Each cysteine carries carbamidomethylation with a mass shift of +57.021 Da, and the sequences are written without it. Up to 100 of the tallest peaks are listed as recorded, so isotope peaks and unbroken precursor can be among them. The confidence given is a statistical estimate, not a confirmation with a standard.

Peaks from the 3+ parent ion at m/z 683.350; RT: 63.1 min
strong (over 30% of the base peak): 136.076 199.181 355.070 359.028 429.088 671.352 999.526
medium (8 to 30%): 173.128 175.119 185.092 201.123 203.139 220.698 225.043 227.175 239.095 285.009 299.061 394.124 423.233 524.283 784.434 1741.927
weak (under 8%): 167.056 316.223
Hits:
* ILDDYVTTQGASLFTFTR (prob. 90%)
Chemical formula: C93H142N22O30 | Monoisotopic mass: 2047.0262 Da | Intensity explained: 52% | Cleavages seen: 7 of 17 | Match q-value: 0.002 | Species: Equus caballus | Neutral mass: 2047.028 Da | Order not shown by the fragments: D3-Q9, G10-S12, F16-T17
Labelled peaks:
mz,ion
175.12,y(1) +R
423.23,y(3) +FT
524.28,y(4) +T
671.35,y(5) +F
784.43,y(6) +L
999.53,y(9) +GAS
227.18,b(2) +IL
199.18,a(2)
173.13,internal VT-28
201.12,internal VT
394.12,internal DDY
136.08,immonium Y

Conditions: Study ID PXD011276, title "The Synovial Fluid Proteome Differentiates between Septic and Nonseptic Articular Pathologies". Species of origin: Equus caballus. Recorded for this sample: material: synovial fluid; health: healthy; collection: post mortem, abattoir; extract: ProteoMiner low-abundance protein enrichment, on-bead tryptic digest. The protease used was trypsin. Acquired on Q Exactive.